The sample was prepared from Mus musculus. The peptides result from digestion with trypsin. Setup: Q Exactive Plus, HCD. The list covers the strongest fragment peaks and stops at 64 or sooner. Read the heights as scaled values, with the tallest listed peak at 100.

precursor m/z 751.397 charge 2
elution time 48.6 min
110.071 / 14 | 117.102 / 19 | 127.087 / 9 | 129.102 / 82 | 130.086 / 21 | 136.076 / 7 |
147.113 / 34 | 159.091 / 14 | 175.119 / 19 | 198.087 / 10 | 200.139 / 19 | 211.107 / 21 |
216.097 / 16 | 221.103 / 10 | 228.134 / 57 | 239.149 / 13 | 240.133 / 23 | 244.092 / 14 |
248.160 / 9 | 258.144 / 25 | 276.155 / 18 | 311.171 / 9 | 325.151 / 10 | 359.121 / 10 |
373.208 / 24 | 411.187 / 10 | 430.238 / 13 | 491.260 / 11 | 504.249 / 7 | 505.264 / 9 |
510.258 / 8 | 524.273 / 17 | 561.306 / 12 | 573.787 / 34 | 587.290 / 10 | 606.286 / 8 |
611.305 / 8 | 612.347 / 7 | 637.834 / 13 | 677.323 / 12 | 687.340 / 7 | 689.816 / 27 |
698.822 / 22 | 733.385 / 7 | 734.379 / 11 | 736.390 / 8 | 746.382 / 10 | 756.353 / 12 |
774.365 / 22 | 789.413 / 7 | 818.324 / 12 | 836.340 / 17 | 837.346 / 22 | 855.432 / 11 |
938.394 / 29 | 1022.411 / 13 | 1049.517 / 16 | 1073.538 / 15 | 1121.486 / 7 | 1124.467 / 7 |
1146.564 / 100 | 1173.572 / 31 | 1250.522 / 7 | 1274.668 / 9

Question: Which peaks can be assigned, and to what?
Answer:
147.113,y1 +K
276.155,y2 +E
373.208,y3 +P
736.390,y6 +VTY
1049.517,y9 +PTD
1146.564,y10 +P
573.787,y10^2+
1274.668,y11 +K
637.834,y11^2+
228.134,b2 +VQ
129.102,y1-18
130.086,y1-17
258.144,y2-18
211.107,b2-17
200.139,a2
411.187,int(PPTD)
510.258,int(PPTDV)
611.305,int(PPTDVT)
136.076,imm. Y

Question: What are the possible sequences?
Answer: VQKPPTDVTYPEK (firm)

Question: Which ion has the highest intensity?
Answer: Peak at m/z 1146.564, assigned y10: the last 10 residues (PPTDVTYPEK), charge 1+.

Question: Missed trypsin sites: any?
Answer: No site was missed.

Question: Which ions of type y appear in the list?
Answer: y1, y2, y3, y6, y9, y10 and y11.